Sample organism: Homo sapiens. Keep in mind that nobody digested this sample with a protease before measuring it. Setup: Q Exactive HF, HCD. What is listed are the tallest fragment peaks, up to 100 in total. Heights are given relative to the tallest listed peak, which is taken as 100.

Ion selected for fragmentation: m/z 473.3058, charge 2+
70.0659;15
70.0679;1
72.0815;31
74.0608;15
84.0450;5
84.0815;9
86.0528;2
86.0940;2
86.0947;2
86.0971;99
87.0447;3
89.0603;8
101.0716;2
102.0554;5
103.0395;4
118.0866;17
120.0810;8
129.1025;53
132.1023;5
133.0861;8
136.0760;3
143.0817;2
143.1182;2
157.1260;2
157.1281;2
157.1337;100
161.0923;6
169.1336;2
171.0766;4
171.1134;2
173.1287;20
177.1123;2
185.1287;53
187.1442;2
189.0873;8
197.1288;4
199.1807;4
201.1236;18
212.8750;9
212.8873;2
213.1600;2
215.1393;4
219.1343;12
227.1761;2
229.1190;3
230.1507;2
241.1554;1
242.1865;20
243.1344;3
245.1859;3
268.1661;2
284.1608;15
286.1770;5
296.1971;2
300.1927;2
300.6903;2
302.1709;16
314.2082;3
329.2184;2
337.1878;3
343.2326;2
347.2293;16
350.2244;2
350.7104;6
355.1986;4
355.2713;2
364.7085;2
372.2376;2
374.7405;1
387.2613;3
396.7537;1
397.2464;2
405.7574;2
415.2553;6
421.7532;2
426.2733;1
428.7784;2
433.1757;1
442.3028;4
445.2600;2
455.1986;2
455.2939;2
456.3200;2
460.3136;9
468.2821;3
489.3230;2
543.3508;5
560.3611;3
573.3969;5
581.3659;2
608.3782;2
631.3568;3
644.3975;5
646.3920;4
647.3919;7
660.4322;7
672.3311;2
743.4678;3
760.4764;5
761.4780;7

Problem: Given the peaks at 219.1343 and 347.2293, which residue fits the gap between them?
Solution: Observed difference: 128.0950. Matching residue: lysine (K). Residue mass: 128.0950.

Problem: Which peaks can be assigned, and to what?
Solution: {"y1": 118.09, "y2": 219.13, "y3": 347.23, "y4": 460.31, "y5": 573.40, "y6": 660.43, "y7": 761.48, "b2": 185.13, "b3": 286.18, "y2-H2O": 201.12, "y3-H2O": 329.22, "y4-H2O": 442.30, "y7-H2O": 743.47, "y7-H2O 2+": 372.24, "y8-H2O 2+": 428.78, "b3-H2O": 268.17, "b4-H2O": 355.20, "b5-H2O": 468.28, "b6-H2O": 581.37, "b8-H2O 2+": 405.76, "a2": 157.13, "int(TS-CO)": 161.09, "int(TS-H2O)": 171.08, "int(LT-CO)": 187.14, "int(TS)": 189.09, "int(LT-H2O)": 197.13, "int(LL-CO)": 199.18, "int(LT)": 215.14, "int(LL)": 227.18, "int(KT)": 230.15, "int(LK)": 242.19, "int(LTS-H2O)": 284.16, "int(SLL-H2O)": 296.20, "int(LTS)": 302.17, "int(SLL)": 314.21, "int(LKT)": 343.23, "int(LLK)": 355.27, "int(LTSL)": 415.26, "int(LLKT)": 456.32, "immonium V": 72.08, "immonium T": 74.06, "immonium K-NH3": 84.08, "immonium L/I": 86.10}

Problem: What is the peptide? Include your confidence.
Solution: ALTSLLKTV, near certain

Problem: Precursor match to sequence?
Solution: Theoretical m/z = 473.3026, thus error = +6.8 ppm.